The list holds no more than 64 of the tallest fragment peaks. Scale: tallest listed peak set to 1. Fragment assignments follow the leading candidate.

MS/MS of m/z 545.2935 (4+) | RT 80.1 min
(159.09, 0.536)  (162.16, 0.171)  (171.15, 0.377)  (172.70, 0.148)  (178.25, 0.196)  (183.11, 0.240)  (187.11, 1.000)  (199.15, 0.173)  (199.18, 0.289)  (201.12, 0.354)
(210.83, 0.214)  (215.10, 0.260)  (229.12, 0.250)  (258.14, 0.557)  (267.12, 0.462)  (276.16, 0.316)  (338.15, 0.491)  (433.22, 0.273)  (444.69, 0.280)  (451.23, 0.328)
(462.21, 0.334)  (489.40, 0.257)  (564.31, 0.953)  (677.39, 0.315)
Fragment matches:
* 276.16 = y2
* 462.21 = y4
* 338.15 = b3
* 451.23 = b4
* 564.31 = b5
* 677.39 = b6
* 258.14 = y2-H2O
* 433.22 = b4-H2O
* 201.12 = int LD-CO
* 229.12 = int LD
Best candidate: EAHIILLDNNRSNILADEK
Est. probability: 90%
Modified residues: none; Formula: C93H156N28O32; Theoretical neutral mass: 2177.1440 Da; Explained intensity: 48%; Bonds covered: 6 of 18; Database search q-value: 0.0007; Residues whose order the peaks leave open: E1-H3, L7-L15, A16-D17, E18-K19

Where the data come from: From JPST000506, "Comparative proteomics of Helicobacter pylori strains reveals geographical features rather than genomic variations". enzyme=trypsin.